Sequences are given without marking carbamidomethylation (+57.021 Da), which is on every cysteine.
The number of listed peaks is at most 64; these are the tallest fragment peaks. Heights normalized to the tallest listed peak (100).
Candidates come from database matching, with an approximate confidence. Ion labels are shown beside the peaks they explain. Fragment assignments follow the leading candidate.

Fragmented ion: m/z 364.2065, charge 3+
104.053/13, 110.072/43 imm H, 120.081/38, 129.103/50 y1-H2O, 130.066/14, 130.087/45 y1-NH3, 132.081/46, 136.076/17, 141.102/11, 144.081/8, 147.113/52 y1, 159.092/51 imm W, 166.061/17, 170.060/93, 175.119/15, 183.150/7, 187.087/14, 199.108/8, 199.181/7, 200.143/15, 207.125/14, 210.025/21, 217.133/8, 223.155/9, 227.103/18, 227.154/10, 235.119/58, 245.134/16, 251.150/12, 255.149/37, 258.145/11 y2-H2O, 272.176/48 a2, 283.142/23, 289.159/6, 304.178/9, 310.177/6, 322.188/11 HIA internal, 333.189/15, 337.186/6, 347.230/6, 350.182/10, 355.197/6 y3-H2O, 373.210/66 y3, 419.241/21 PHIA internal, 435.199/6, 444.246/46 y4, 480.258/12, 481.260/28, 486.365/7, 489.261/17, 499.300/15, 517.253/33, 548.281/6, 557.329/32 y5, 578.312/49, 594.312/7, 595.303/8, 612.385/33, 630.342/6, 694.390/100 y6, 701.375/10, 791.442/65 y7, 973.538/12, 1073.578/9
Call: WIPHIAPEK, 99%
Modifications: none | Chemical formula: C53H79N13O12 | Calculated monoisotopic mass: 1089.5971 Da | Precursor error: +0.5 ppm | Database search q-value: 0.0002

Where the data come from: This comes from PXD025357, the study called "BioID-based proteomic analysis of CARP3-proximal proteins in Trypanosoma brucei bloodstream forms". The sample derives from Trypanosoma brucei. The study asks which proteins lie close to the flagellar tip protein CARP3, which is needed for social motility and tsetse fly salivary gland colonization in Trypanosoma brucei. Experimental condition: material: cells; time: bloodstream form. Digested with trypsin. Source instrument: Q Exactive. Processing: isotope clusters collapsed and converted to charge 1; other peaks left as measured.